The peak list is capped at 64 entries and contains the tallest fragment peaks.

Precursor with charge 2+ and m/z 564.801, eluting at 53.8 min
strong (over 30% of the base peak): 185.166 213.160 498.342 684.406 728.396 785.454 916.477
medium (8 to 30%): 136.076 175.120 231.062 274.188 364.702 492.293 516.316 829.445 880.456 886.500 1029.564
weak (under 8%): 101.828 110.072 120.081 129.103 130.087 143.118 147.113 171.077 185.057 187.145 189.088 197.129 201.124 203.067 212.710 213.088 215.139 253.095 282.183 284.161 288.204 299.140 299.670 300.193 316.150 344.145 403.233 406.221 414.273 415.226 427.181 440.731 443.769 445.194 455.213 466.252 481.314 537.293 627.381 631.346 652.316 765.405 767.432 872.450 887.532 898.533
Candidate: DDITGEPLIR, probability 99%
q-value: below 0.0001; Source protein: Adenylate kinase 2, mitochondrial (AK2, P54819)
Marked peaks:
y1: 175.120
y2: 288.204
y4: 498.342
y5: 627.381
y6: 684.406
y7: 785.454
y8: 898.533
b2: 231.062
b3: 344.145
b4: 445.194
y4-NH3: 481.314
b4-H2O: 427.181
a2: 203.067
a3: 316.150

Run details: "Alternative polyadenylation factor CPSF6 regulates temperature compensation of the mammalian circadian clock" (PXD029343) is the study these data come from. Material from Homo sapiens was analysed. Sample details: strain: U-2 OS; material: cells. The proteins had been digested by trypsin. MS2 spectra: HCD, acquired on Q Exactive HF.